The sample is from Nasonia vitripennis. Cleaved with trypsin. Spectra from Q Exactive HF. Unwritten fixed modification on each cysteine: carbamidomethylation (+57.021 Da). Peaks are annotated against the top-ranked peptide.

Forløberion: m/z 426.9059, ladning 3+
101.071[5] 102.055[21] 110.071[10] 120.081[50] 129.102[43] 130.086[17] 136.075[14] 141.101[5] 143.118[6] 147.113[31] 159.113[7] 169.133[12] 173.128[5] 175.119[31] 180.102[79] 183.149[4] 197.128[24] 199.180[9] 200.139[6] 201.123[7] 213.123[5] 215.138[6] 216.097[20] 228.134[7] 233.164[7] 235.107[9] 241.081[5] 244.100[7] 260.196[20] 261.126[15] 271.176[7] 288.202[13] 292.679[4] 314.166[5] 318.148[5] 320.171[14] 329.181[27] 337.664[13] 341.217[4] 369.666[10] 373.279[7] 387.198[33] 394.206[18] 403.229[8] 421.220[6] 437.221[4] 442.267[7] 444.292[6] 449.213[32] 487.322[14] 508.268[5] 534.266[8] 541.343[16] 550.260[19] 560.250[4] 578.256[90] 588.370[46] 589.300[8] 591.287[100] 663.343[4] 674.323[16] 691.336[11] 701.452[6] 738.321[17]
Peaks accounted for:
147.11 → y1 +K
260.20 → y2 +I
373.28 → y3 +L
487.32 → y4 +N
588.37 → y5 +T
701.45 → y6 +I
320.17 → b2 +RY
449.21 → b3 +E
578.26 → b4 +E
691.34 → b5 +I
129.10 → y1-H2O
130.09 → y1-NH3
560.25 → b4-H2O
421.22 → a3
550.26 → a4
663.34 → a5
329.18 → internal-ITN
341.22 → internal-NLI
442.27 → internal-ITNL
102.06 → Imm-E
136.08 → Imm-Y
Assignment: RYEEITNLIK
Certainty: 99%
Formula: C57H95N15O18
Share of listed intensity explained: 41%
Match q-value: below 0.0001
Protein: Eukaryotic translation initiation factor 3 subunit C (A0A7M7QF20)
Measured neutral mass: 1277.696 Da
Order not shown by the fragments: R1-Y2
Likely interfering peptide: LM(+15.99)GFPDR, 2+, precursor 426.21. Ions: y1 175.12, b2 261.13, b3 318.15, y3 387.20, y4 534.27, y5 591.29, y6 738.32